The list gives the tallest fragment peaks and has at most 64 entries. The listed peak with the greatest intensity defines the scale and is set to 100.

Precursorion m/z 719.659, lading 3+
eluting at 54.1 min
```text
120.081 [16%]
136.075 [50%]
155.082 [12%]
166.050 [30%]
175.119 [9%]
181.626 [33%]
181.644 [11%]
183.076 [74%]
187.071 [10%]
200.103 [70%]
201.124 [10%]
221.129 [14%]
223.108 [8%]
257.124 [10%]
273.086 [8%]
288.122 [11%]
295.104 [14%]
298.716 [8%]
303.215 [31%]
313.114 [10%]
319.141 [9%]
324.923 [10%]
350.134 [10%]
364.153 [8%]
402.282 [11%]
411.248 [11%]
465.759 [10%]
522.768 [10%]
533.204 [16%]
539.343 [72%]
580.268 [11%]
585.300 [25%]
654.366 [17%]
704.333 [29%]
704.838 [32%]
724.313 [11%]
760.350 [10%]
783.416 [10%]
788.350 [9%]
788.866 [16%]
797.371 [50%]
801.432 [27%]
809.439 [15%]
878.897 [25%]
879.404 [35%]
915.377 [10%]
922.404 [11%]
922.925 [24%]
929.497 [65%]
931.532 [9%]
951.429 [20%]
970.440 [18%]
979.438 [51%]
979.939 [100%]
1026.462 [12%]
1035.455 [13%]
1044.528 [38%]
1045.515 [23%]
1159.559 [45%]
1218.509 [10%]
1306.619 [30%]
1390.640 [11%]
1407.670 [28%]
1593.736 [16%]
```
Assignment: AQGGSYGETFDDGAFDHVRK
Match probability: 99%
Not ruled out: nothing close
Mods: none
Calculated mass: 2155.9559 Da
Precursor neutral mass: 2155.955 Da
Residues whose order the peaks leave open: A1-Q2, G7-E8, G13-A14, R19-K20
Ions assigned: 979.939 -> y18(2+) isotope, 183.076 -> b2-NH3, 539.343 -> y4, 200.103 -> b2, 929.497 -> y8, 979.438 -> y18(2+), 136.075 -> imm. Y, 797.371 -> y14(2+), 1159.559 -> y10, 1044.528 -> y9, 879.404 -> y15(2+) isotope, 704.838 -> y12(2+) isotope, 303.215 -> y2, 1306.619 -> y11, 704.333 -> y12(2+), 1407.670 -> y12, 801.432 -> y6, 878.897 -> y15(2+), 970.440 -> y18-H2O(2+), 654.366 -> y5, 120.081 -> imm. F, 788.866 -> y14-NH3(2+), 1593.736 -> y14, 288.122 -> int GET, 922.404 -> y16(2+), 402.282 -> y3, 580.268 -> y10(2+), 1390.640 -> y12-NH3, 350.134 -> int YGE, 760.350 -> y13-NH3(2+), 187.071 -> int GE, 783.416 -> y6-H2O, 522.768 -> y9(2+), 257.124 -> b3, 788.350 -> y14-H2O(2+), 364.153 -> int TFD

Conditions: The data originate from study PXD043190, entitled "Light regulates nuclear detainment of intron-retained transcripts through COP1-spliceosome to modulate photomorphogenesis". The analysed material came from Arabidopsis thaliana. Conditions of this sample: genotype: DCS3 overexpression (HA tag); treatment: immunoprecipitation bait DCS3 (HA tag). Proteins were digested with trypsin. Spectra from Orbitrap Fusion, fragmentation method HCD.